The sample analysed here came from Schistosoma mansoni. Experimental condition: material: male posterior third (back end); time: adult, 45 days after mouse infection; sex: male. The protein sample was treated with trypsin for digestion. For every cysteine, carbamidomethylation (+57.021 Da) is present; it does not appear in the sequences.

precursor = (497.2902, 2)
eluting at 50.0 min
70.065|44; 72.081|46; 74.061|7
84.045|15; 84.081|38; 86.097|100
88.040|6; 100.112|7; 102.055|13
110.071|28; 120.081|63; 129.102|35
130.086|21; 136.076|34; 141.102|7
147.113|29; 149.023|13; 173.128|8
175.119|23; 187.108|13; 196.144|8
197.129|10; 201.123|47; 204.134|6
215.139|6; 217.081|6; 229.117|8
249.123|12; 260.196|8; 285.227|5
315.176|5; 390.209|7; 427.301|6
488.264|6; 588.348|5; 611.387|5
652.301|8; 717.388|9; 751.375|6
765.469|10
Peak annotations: imm L/I at 86.097; a2+ at 201.123; imm P at 70.065; imm K-NH3 at 84.081; y1-H2O+ at 129.102; y1+ at 147.113; imm H at 110.071; y1-NH3+ at 130.086; int. TI-H2O at 197.129; y2+ at 260.196; b2+ at 229.117; imm T at 74.061; a1+ at 88.040; int. TI at 215.139; y5+ at 611.387
ID: DLGPHTILK [0.99]
Calculated mass: 992.5655 Da; Observed mass: 992.566 Da; Order not fixed by the main ion series: D1-L2, G3-P4, H5-I7